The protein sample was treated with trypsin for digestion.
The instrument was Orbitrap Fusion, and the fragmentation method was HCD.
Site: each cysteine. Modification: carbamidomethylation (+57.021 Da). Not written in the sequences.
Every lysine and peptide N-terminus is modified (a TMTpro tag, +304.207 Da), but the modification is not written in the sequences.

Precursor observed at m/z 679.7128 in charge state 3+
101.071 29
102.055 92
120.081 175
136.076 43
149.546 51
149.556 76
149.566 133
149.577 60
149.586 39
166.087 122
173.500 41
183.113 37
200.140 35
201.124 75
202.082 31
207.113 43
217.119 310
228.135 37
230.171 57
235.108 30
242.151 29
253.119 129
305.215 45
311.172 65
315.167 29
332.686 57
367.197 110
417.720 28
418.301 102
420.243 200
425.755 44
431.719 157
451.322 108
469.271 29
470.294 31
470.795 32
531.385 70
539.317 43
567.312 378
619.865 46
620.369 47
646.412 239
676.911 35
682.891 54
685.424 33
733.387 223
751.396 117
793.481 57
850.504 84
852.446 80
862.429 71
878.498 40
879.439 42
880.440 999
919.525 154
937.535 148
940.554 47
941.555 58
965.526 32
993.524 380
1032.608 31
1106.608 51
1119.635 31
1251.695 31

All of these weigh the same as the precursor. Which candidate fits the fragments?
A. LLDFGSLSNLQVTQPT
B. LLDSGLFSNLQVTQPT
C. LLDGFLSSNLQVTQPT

A, peptide LLDFGSLSNLQVTQPT.

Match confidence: 0.99
Fragment matches: 217.119 -> y2; 418.301 -> b1; 531.385 -> b2; 646.412 -> b3; 793.481 -> b4; 850.504 -> b5; 937.535 -> b6; 1251.695 -> b9; 102.055 -> y1-H2O; 919.525 -> b6-H2O; 1032.608 -> b7-H2O; 1119.635 -> b8-H2O; 315.167 -> int LSN; 101.071 -> Q immonium; 120.081 -> F immonium; 305.215 -> intact tag